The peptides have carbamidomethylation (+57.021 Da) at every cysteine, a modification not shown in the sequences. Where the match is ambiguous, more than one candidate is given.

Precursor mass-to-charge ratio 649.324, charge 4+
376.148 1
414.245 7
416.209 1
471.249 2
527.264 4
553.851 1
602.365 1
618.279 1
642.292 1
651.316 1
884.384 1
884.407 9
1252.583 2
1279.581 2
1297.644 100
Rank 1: unassigned

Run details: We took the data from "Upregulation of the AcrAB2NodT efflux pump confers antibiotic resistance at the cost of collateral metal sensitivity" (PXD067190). The sample was sourced from Caulobacter vibrioides. Exponential cultures treated 1 h with 190 µM CuSO4, fixed in paraformaldehyde, lysed by cell disruption with SDS; FASP digestion; nanoElute C18 nano-LC on timsTOF Pro with PASEF acquisition. Sample details: material: whole cells (total protein fraction). The protein sample was treated with trypsin for digestion. The spectra were recorded on timsTOF Pro.